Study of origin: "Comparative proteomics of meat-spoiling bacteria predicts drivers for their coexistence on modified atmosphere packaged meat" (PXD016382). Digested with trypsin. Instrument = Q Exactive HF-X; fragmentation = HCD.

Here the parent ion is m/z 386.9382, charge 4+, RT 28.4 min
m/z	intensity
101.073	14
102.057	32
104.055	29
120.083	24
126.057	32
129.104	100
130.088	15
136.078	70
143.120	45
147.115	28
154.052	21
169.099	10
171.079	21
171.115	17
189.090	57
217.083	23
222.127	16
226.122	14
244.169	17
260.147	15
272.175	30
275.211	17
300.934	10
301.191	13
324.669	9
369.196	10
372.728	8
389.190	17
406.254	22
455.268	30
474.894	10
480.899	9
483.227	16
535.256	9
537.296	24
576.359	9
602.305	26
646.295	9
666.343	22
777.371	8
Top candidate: SENKEYQEMMKK
Reliability: near certain
Modifications: none
Elemental formula: C64H105N17O23S2
Theoretical neutral mass: 1543.7011 Da
Mass error: +14.6 ppm
Protein's organism: Carnobacterium maltaromaticum
Measured neutral mass: 1543.724 Da
Order taken from the database: S1-E2, N3-Q7
Interpreted peaks:
mz,ion
147.115,y1 +K
275.211,y2 +K
406.254,y3 +M
537.296,y4 +M
666.343,y5 +E
217.083,b2 +SE
129.104,y1-18
130.088,y1-17
324.669,y5-18^2
777.371,y6-17
389.190,y6-17^2
189.090,a2
535.256,int. NKEY
101.073,Imm-Q
102.057,Imm-E
104.055,Imm-M
136.078,Imm-Y